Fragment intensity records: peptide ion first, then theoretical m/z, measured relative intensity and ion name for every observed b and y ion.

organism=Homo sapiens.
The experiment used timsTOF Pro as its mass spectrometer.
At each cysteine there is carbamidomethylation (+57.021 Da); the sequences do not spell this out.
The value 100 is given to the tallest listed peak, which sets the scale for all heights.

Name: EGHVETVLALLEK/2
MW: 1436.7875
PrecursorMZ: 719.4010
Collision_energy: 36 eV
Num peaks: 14
324.130 74 b3
389.239 86 y3
423.199 50 b4
502.324 66 y4
573.361 38 y5
686.445 68 y6
752.357 50 b7
785.513 74 y7
865.441 67 b8
886.561 100 y8
936.479 70 b9
1015.603 83 y9
1049.563 61 b10
1114.672 50 y10

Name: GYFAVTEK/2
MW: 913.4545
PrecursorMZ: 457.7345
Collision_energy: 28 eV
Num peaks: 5
368.160 38 b3
377.203 73 y3
476.271 89 y4
547.309 35 y5
694.377 100 y6

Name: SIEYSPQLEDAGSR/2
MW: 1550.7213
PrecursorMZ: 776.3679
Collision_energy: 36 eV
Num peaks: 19
201.123 51 b2
319.172 15 y3
330.166 47 b3
390.210 42 y4
493.229 56 b4
505.237 36 y5
580.261 21 b5
634.279 40 y6
677.314 31 b6
747.363 51 y7
805.373 11 b7
875.422 18 y8
918.457 21 b8
972.474 100 y9
1059.506 33 y10
1162.526 27 b10
1222.570 16 y11
1290.585 12 b12
1351.612 25 y12

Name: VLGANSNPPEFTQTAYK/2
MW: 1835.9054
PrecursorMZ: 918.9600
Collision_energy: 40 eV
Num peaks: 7
610.320 100 y5
656.336 51 b7
1084.531 51 y9
1181.584 62 y10
1295.627 54 y11
1382.659 24 y12
1527.744 25 b15

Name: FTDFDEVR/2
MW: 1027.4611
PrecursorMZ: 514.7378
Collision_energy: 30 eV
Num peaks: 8
249.123 19 b2
274.187 29 y2
364.150 23 b3
403.230 33 y3
518.257 36 y4
665.325 100 y5
780.352 100 y6
881.400 75 y7

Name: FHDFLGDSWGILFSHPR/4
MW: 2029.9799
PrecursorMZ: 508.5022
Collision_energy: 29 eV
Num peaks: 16
272.172 22 y2
285.135 22 b2
400.162 100 b3
409.231 23 y3
463.764 48 y8 2+
496.263 19 y4
547.230 25 b4
556.804 33 y9 2+
643.331 52 y5
660.314 36 b5
717.336 19 b6
756.415 26 y6
832.362 22 b7
869.499 26 y7
919.394 25 b8
926.521 22 y8

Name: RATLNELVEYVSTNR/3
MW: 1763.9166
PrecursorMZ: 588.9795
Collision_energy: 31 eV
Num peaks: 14
329.193 38 b3
343.185 54 b6 2+
370.190 46 y6 2+
434.712 58 y7 2+
477.242 46 y4
556.320 47 b5
576.310 46 y5
662.331 56 y11 2+
685.363 100 b6
739.373 24 y6
798.447 31 b7
868.416 78 y7
897.515 22 b8
967.484 19 y8

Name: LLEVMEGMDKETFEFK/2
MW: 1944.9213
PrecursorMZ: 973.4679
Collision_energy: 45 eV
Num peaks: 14
294.181 81 y2
356.218 84 b3
423.224 85 y3
455.286 100 b4
586.327 77 b5
671.340 39 y5
715.370 81 b6
928.477 32 y7
1018.458 53 b9
1043.504 57 y8
1174.545 47 y9
1231.566 36 y10
1275.596 66 b11
1360.609 54 y11

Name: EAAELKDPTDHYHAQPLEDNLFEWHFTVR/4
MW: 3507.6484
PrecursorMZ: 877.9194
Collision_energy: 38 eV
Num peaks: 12
423.224 92 y6 2+
522.303 72 y4
561.280 91 y8 2+
642.346 77 b6
685.815 51 b12 2+
845.442 44 y6
965.976 72 y15 2+
974.484 46 y7
1070.500 62 b10
1121.553 58 y8
1138.017 8 b20 2+
1194.559 100 b21 2+

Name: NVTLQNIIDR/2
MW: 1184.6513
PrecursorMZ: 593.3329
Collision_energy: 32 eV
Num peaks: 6
315.166 68 b3
516.314 62 y4
630.357 100 y5
758.416 86 y6
871.500 42 y7
972.547 97 y8

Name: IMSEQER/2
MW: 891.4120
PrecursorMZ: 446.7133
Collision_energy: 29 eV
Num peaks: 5
245.132 34 b2
332.164 22 b3
561.263 32 y4
648.295 100 y5
779.335 44 y6

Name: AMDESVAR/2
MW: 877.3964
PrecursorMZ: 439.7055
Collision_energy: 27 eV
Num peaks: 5
345.224 87 y3
432.257 48 y4
561.299 42 y5
676.326 100 y6
807.367 48 y7